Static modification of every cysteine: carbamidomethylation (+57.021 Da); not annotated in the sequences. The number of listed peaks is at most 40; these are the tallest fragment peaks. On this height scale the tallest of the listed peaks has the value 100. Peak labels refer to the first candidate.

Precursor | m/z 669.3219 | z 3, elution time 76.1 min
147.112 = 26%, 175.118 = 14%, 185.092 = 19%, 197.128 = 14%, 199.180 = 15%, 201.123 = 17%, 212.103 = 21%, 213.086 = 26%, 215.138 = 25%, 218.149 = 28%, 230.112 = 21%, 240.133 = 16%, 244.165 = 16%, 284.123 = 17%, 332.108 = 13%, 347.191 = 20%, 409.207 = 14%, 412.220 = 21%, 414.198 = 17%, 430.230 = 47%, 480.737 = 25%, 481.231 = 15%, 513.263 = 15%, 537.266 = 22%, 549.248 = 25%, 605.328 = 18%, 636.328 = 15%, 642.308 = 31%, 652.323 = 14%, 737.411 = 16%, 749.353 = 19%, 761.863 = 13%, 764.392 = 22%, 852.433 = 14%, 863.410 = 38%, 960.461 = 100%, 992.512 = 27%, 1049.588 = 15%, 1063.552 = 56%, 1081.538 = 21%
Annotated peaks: 960.461 -> y9, 430.230 -> int. QTTV, 863.410 -> y8, 147.112 -> y1, 213.086 -> b2-NH3, 549.248 -> y5, 480.737 -> y9^2, 412.220 -> int. IPNS, 230.112 -> b2, 212.103 -> b2-H2O, 347.191 -> y3, 749.353 -> y7, 414.198 -> b4-H2O, 513.263 -> b5-H2O, 332.108 -> int. SED
Sequence: TQTTVASEDIPNSLSDAEK
Conf.: very likely, 90%
Monoisotopic mass: 2004.9488 Da | Intensity explained: 47% | Bonds covered: 7 of 18 | Protein match: Spectrin beta chain (MEDL_33066, A0A8S3SNE2) | Protein positions: 991-1009 | Order taken from the database: T1-Q2, T3-I10, S13-L14, S15-D16, A17-E18

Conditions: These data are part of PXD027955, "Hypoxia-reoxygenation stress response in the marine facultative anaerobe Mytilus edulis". Sample origin: Mytilus edulis. Experimental condition: material: digestive gland mitochondria; extract: phosphoprotein enrichment; treatment: hypoxia-reoxygenation (10 min anoxia, 15 min reoxygenation). Protease used: trypsin. MS instrument: Q Exactive.